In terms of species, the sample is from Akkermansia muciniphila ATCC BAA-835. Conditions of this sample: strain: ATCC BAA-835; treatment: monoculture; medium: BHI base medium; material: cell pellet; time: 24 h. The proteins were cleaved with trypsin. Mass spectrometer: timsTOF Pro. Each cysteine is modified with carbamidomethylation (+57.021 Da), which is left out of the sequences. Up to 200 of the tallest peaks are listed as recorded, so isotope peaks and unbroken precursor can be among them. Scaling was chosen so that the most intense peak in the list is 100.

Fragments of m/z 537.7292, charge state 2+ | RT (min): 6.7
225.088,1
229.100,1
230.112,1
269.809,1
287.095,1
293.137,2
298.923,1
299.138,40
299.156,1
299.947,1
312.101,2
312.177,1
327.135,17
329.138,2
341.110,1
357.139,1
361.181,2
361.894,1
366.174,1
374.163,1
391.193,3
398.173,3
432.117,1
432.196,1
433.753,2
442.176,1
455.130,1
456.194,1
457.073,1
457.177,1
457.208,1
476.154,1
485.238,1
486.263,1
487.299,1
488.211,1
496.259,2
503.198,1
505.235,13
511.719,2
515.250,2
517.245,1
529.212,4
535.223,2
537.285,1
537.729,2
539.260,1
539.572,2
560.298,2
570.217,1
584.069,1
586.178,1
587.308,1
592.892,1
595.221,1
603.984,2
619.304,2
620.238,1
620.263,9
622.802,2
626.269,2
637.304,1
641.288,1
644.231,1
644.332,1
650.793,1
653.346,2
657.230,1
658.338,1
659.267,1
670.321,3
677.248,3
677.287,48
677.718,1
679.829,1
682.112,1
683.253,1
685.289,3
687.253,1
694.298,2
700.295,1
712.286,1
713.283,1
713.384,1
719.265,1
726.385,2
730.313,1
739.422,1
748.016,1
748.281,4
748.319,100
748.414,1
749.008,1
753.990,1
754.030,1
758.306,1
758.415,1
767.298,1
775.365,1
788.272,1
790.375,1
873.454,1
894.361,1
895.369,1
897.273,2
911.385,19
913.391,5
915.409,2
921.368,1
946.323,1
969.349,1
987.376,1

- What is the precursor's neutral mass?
  A neutral mass of 1073.444 Da follows from (m/z − 1.00728) × 2.

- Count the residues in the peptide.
  Residues: 9.

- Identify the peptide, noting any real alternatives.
  - YYAGDNSER [0.99]

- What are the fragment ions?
  391.193 = y3; 505.235 = y4; 620.263 = y5; 677.287 = y6; 748.319 = y7; 911.385 = y8; 456.194 = y8^2+; 327.135 = b2; 398.173 = b3; 570.217 = b5; 374.163 = y3-NH3; 488.211 = y4-NH3; 659.267 = y6-H2O; 730.313 = y7-H2O; 894.361 = y8-NH3; 299.138 = a2; 529.212 = parent-NH3^2+; 537.729 = parent^2+